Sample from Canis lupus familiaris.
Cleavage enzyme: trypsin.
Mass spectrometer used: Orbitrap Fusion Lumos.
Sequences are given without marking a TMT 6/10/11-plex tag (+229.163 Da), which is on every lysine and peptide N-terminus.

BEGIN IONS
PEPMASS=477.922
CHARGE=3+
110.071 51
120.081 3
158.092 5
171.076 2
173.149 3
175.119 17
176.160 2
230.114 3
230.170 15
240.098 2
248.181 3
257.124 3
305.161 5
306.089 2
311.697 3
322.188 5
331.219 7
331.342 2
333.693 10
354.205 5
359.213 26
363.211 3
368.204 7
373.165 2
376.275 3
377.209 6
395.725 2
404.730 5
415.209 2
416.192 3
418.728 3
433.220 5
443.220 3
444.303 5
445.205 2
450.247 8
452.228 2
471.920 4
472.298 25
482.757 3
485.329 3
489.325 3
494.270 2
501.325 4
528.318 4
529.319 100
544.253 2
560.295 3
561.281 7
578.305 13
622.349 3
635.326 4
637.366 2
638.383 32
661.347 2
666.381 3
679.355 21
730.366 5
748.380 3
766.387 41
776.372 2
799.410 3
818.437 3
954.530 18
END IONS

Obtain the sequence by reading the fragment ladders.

Precursor at m/z 477.922 and 3+, hence neutral mass 1430.744 Da.

From the C-terminus, the y series, with water plus one proton (19.018) as its origin:
y1 175.119: +156.101 = R
y2 322.188: +147.069 = F
y3 450.247: +128.059 = Q
y4 578.305: +128.058 = Q
y5 679.355: +101.050 = T
y6 766.387: +87.032 = S
Final y -> MH+: 665.36 = residues left unassigned

b ions: N-terminus first, starting mass one proton (1.007):
b1 359.213: +358.206 = E with the terminal +229.16
b2 472.298: +113.085 = L/I
b3 529.319: +57.021 = G
b4 666.381: +137.062 = H

The matching peptide is ELGHSTQQFR; 1430.747 Da is its calculated mass. The steps do not tell L from I, so the letters chosen there are not shown by the ladders.

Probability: 0.99
Peaks accounted for: {"y1": 175.119, "y2": 322.188, "y3": 450.247, "y4": 578.305, "y5": 679.355, "y6": 766.387, "y7++": 452.228, "b1": 359.213, "b2": 472.298, "b3": 529.319, "b4": 666.381, "b4++": 333.693, "b5++": 377.209, "y1-NH3": 158.092, "y2-NH3": 305.161, "y3-NH3": 433.220, "y4-H2O": 560.295, "y4-NH3": 561.281, "y5-H2O": 661.347, "y6-H2O": 748.380, "y7-H2O++": 443.220, "b5-H2O++": 368.204, "b6-H2O++": 418.728, "b7-H2O++": 482.757, "a1": 331.219, "a2": 444.303, "a3": 501.325, "a4": 638.383, "prec-H2O+++": 471.920, "TQ internal": 230.114, "QQ internal": 257.124, "STQQ internal": 445.205, "imm H": 110.071, "imm F": 120.081, "intact tag": 230.170}